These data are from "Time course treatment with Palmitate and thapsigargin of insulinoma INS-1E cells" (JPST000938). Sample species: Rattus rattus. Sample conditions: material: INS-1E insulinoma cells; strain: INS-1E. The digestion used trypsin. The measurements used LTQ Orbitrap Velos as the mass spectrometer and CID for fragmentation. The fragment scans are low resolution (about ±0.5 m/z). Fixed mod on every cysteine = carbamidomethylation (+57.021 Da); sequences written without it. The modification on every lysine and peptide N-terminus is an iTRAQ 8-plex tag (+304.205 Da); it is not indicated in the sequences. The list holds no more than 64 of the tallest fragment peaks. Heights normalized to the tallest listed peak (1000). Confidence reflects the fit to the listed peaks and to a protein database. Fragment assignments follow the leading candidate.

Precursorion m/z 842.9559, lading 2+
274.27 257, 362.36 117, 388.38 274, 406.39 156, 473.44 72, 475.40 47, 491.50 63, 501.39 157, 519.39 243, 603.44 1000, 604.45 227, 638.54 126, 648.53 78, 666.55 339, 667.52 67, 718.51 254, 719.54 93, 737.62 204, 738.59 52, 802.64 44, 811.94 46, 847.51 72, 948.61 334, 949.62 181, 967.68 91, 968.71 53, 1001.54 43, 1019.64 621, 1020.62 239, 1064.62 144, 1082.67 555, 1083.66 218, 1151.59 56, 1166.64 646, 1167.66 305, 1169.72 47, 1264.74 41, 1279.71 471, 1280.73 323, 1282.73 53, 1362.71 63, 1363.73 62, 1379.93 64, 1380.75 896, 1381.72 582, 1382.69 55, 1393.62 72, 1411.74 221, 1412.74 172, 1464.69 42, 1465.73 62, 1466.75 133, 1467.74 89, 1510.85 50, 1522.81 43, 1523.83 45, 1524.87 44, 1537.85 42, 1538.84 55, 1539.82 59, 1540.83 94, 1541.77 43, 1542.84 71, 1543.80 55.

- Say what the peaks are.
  {"y2": 274.27, "b1": 406.39, "a2": 491.50, "b2-H2O": 501.39, "b2": 519.39, "y5": 603.44, "y5 M+1": 604.45, "a3": 638.54, "b3-H2O": 648.53, "b3": 666.55, "b3 M+1": 667.52, "y6": 718.51, "b4": 737.62, "b4 M+1": 738.59, "y7": 847.51, "y8": 948.61, "b6": 967.68, "b6 M+1": 968.71, "y9-H2O": 1001.54, "y9": 1019.64, "y9 M+1": 1020.62, "b7-H2O": 1064.62, "b7": 1082.67, "b7 M+1": 1083.66, "b8-H2O": 1151.59, "y10": 1166.64, "y10 M+1": 1167.66, "b8": 1169.72, "b9-H2O": 1264.74, "y11": 1279.71, "y11 M+1": 1280.73, "b9": 1282.73, "b10": 1411.74, "b10 M+1": 1412.74, "b11": 1510.85}

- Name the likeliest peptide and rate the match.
  1) TLFATEDSLEVR	0.99

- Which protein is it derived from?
  Unconventional myosin-Ic (Myo1c, Q63355, Rattus norvegicus), residues 703 to 714.